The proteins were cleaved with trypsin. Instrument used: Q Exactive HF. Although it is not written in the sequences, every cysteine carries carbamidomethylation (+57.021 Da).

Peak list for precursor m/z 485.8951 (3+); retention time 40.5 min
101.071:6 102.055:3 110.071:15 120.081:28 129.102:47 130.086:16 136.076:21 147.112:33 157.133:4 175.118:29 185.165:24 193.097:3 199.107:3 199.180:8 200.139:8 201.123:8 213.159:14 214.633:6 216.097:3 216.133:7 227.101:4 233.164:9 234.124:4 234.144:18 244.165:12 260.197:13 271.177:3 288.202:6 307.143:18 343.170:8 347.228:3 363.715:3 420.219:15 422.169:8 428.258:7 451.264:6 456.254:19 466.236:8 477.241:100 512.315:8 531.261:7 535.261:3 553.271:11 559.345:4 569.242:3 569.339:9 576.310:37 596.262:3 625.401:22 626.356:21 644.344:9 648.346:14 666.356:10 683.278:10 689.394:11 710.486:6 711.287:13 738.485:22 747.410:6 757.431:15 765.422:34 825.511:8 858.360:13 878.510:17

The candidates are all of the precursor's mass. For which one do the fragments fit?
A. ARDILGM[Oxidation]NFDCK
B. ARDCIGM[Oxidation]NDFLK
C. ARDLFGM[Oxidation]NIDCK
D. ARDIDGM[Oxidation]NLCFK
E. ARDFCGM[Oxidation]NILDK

Select A (ARDILGM[Oxidation]NFDCK). b and y ions matched in the spectrum: 9 for A, 4 for B, 6 for C, 3 for D and 2 for E.

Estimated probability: 99%
Matched peaks:
y1	147.11
y2	307.14
y3	422.17
y4	569.24
y5	683.28
b3	343.17
b4	456.25
b5	569.34
b6	626.36
y1-H2O	129.10
y1-NH3	130.09
a4	428.26
imm F	120.08